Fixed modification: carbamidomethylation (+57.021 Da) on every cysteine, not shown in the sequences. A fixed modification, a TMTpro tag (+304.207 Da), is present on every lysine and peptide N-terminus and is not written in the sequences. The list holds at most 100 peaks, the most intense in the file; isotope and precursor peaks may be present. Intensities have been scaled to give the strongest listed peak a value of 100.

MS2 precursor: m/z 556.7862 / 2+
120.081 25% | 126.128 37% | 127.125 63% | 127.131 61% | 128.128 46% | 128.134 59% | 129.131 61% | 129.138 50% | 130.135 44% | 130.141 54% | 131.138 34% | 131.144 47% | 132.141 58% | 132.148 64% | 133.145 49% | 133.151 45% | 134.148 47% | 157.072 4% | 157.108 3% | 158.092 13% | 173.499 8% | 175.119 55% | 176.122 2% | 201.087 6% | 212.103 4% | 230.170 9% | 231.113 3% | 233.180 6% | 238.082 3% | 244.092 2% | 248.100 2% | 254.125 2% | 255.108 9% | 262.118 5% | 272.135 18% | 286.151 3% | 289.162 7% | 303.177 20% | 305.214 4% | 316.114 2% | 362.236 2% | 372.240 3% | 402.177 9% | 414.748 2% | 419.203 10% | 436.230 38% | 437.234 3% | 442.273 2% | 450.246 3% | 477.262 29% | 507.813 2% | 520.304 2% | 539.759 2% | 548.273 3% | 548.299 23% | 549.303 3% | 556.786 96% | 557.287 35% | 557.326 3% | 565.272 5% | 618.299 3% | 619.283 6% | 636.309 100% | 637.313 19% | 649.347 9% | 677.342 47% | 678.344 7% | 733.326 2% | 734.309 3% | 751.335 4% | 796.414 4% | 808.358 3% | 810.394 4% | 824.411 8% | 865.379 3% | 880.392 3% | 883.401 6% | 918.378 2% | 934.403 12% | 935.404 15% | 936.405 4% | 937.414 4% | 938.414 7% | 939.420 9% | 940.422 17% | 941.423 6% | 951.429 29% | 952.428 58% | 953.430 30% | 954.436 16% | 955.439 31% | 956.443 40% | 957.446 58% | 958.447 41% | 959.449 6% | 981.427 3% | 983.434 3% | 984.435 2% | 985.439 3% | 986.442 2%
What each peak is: 120.081 -> imm(F), 126.128 -> reporter, 127.125 -> reporter, 127.131 -> reporter, 128.128 -> reporter, 128.134 -> reporter, 129.131 -> reporter, 129.138 -> reporter, 130.135 -> reporter, 130.141 -> reporter, 131.138 -> reporter, 131.144 -> reporter, 132.141 -> reporter, 132.148 -> reporter, 133.145 -> reporter, 133.151 -> reporter, 134.148 -> reporter, 157.108 -> y1-H2O, 158.092 -> y1-NH3, 175.119 -> y1, 176.122 -> y1 isotope, 201.087 -> AE internal, 262.118 -> FN internal, 272.135 -> y2-NH3, 289.162 -> y2, 305.214 -> tag ion, 316.114 -> DAE internal, 362.236 -> b1, 419.203 -> y3-NH3, 436.230 -> y3, 437.234 -> y3 isotope, 477.262 -> b2, 520.304 -> a3, 548.273 -> prec-NH3^2, 548.299 -> b3, 549.303 -> b3 isotope, 556.786 -> prec^2, 557.287 -> prec^2 isotope, 565.272 -> y4, 618.299 -> y5-H2O, 619.283 -> y5-NH3, 636.309 -> y5, 637.313 -> y5 isotope, 649.347 -> a4, 677.342 -> b4, 678.344 -> b4 isotope, 733.326 -> y6-H2O, 734.309 -> y6-NH3, 751.335 -> y6, 796.414 -> a5, 824.411 -> b5
Likeliest peptide: GDAEFNR
ID confidence: 99%
Other contenders: none
PTMs: only the fixed ones
Cleavages seen: 6 of 6
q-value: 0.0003
Neutral mass: 1111.558 Da
Order not shown by the fragments: none

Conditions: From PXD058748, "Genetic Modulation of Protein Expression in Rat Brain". The sample was taken from Rattus norvegicus. The sample: material: whole brain. The protein sample was treated with trypsin for digestion. MS instrument: Orbitrap Fusion | fragmentation: HCD.